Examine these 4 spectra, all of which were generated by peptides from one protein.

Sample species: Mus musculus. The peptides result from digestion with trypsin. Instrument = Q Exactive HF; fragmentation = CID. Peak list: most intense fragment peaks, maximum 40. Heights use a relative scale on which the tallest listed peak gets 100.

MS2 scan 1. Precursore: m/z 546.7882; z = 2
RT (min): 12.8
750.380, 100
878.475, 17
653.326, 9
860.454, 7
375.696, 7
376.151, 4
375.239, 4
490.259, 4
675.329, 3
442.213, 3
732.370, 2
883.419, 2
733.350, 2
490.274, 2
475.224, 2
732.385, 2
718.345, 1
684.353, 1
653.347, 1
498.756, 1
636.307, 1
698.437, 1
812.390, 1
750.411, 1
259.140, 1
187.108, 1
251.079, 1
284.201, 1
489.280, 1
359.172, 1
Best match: DVKPYDVTR
Probability: 99%
Annotated peaks: y3 +VTR = 375.239; y4 +D = 490.259; y5 +Y = 653.326; y6 +P = 750.380; y6²⁺ = 375.696; y7 +K = 878.475; y8²⁺ +V = 489.280; b6 = 718.345; y2-NH3 = 259.140; y5-NH3 = 636.307; y6-H2O = 732.370; y6-NH3 = 733.350; y7-H2O = 860.454; a2 = 187.108; internal PYD = 376.151; internal PYDV = 475.224

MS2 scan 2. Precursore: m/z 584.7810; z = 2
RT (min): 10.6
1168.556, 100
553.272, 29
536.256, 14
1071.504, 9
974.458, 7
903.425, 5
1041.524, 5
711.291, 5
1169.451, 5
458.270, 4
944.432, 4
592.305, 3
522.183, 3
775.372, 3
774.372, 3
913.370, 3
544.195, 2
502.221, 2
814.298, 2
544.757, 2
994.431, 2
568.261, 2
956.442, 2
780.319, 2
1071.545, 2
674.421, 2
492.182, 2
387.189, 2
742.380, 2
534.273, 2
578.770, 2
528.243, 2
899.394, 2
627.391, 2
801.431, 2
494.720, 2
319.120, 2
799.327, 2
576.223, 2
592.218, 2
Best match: PPAENSDSPVR
Probability: 99%
Annotated peaks: y4 = 458.270; y7 +NSD = 774.372; y8 +E = 903.425; y9 +A = 974.458; y10 +P = 1071.504; y10²⁺ = 536.256; b7 = 711.291; b10 +SPV = 994.431; y9-H2O = 956.442; b8-H2O = 780.319; parent = 1168.556

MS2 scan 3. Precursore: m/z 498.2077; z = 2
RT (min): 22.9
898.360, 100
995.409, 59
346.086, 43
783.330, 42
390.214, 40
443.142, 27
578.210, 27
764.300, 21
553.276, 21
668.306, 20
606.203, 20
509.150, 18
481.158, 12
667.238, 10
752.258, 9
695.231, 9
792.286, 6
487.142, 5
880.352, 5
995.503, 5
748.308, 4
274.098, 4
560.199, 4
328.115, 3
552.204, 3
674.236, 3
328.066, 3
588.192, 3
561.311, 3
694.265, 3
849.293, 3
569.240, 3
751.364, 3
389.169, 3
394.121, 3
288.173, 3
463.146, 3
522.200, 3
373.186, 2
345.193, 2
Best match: PDDDYWGK
Probability: 99%
Annotated peaks: y3 +WGK = 390.214; y4 +Y = 553.276; y5 +D = 668.306; y6 +D = 783.330; y7 +D = 898.360; b3 +PDD = 328.115; b4 +D = 443.142; b5 +Y = 606.203; b6 +W = 792.286; y3-NH3 = 373.186; y7-H2O = 880.352; b5-H2O = 588.192; a5 = 578.210; parent = 995.409; internal DDDY = 509.150; internal DYWG = 522.200

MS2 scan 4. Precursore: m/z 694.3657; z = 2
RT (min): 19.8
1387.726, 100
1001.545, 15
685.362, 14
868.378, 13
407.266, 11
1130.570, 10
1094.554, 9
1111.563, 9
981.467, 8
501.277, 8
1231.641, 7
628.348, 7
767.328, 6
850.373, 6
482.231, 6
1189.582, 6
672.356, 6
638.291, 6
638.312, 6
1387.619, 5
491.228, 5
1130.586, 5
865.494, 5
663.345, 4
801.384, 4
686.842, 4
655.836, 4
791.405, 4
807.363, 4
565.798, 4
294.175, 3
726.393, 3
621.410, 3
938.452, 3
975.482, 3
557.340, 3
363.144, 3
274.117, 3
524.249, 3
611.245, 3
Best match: (cam)-VTEHNETILFK
Probability: 85%
Alternatives: other [15%]
Annotated peaks: y3 +LFK = 407.266; y8 = 1001.545; y8²⁺ = 501.277; y9 +E = 1130.586; y9²⁺ = 565.798; y10 +T = 1231.641; b4 = 524.249; b5 +N = 638.291; b6 +E = 767.328; b7 +T = 868.378; b8 +I = 981.467; b9 +L = 1094.554; b7-H2O = 850.373; b8-H2O²⁺ = 482.231; parent-H2O²⁺ = 685.362; parent = 1387.726

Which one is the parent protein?
Supervillin (Svil, Q8K4L3).